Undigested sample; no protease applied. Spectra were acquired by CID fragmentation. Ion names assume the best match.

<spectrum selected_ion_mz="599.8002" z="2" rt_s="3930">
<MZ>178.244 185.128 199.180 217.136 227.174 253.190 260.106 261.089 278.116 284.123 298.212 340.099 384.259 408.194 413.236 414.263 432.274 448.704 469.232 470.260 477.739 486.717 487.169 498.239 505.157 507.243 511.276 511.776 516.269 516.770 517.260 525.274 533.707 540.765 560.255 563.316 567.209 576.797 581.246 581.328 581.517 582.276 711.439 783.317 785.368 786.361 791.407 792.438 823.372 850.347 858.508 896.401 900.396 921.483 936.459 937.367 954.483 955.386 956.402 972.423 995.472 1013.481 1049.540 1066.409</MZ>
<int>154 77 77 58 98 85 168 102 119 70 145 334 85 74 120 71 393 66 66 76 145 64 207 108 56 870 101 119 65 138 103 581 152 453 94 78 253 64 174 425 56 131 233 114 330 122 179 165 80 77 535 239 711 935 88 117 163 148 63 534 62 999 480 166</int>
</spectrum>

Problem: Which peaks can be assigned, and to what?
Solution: 278.116 (y2 +QM); 972.423 (y7); 486.717 (y7^2); 227.174 (b2 +IL); 792.438 (b6); 921.483 (b7 +E); 1049.540 (b8 +Q); 525.274 (b8^2); 260.106 (y2-H2O); 261.089 (y2-NH3); 516.269 (b8-H2O^2); 199.180 (a2)

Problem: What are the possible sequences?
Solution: ILWEHLEQM (99%)

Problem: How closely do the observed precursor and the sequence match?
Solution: Using the theoretical m/z of 599.7999, one obtains an error of +0.5 ppm.